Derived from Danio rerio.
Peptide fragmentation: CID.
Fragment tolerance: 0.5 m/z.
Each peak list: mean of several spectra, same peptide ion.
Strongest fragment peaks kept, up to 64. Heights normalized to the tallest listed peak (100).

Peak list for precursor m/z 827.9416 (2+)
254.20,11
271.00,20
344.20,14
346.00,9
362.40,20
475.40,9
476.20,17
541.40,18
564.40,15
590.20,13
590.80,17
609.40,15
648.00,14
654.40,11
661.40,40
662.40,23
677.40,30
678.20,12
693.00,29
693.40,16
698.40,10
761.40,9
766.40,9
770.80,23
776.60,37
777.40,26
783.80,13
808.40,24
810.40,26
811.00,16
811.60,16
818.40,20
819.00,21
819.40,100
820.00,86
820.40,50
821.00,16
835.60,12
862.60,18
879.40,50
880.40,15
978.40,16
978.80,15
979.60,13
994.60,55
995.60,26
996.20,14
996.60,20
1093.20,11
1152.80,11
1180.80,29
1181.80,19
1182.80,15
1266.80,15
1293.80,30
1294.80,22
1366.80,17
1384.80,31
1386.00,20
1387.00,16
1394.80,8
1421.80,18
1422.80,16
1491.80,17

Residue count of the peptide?
It has 15 residues.

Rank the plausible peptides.
1. NRPPVISDDSVLQSK | 0.99

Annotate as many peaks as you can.
254.20 is b2-NH3 | 271.00 is b2 | 344.20 is y3-H2O | 362.40 is y3 | 475.40 is y4 | 564.40 is b5 | 661.40 is y6 | 677.40 is b6 | 693.00 is y13^2+ | 776.60 is y7 | 819.40 is precursor-H2O^2+ | 862.60 is b8-NH3 | 879.40 is b8 | 880.40 is b8 13C | 978.40 is y9 | 994.60 is b9 | 995.60 is b9 13C | 1180.80 is b11 | 1181.80 is b11 13C | 1293.80 is b12 | 1294.80 is b12 13C | 1366.80 is y13-H2O | 1384.80 is y13 | 1386.00 is y13 13C | 1421.80 is b13 | 1422.80 is b13 13C | 1491.80 is b14-NH3

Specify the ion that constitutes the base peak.
m/z 819.40: precursor-H2O^2+, the whole peptide after loss of water.